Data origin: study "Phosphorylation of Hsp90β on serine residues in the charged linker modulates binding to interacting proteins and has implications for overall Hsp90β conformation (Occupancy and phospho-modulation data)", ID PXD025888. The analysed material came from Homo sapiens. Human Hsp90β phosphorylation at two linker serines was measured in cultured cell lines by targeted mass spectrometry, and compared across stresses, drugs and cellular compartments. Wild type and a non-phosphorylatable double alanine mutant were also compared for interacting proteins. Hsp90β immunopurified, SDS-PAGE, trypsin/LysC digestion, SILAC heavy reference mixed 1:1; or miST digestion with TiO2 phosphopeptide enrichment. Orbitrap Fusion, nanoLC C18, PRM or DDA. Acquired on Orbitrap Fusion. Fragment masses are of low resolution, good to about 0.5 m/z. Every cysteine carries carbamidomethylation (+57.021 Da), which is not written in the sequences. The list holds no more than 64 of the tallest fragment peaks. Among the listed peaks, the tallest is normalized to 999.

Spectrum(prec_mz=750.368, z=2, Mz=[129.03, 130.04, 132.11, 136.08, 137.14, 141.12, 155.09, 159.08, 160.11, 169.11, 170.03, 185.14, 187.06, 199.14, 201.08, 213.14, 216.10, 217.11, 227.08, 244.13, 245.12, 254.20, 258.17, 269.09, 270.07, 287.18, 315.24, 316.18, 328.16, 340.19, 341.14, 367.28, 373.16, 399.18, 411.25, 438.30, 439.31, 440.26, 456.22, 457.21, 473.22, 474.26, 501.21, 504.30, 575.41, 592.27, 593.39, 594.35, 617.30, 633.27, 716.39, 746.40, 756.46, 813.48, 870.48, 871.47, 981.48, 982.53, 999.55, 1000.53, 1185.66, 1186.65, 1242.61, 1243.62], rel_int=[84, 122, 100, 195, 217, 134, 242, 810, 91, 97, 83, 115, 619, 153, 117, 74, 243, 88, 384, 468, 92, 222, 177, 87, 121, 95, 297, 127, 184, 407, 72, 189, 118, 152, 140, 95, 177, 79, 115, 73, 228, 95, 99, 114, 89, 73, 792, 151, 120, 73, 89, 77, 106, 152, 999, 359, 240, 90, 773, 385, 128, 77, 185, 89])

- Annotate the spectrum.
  [(136.08, "imm. Y"), (137.14, "y1-H2O"), (155.09, "y1"), (169.11, "b2-H2O"), (187.06, "b2"), (254.20, "y2"), (258.17, "b3"), (287.18, "a4"), (315.24, "b4"), (367.28, "y3"), (473.22, "a5"), (501.21, "b5"), (575.41, "y5-H2O"), (593.39, "y5"), (594.35, "y5 iso1"), (756.46, "y6"), (813.48, "y7"), (870.48, "y8"), (871.47, "y8 iso1"), (981.48, "y9-H2O"), (999.55, "y9"), (1000.53, "y9 iso1"), (1185.66, "y10"), (1186.65, "y10 iso1"), (1242.61, "y11"), (1243.62, "y11 iso1")]

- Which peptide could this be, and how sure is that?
  GEAGWEGGYPEIVK[+8.0142] 0.99

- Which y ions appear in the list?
  y1, y2, y3, y5, y6, y7, y8, y9, y10 and y11.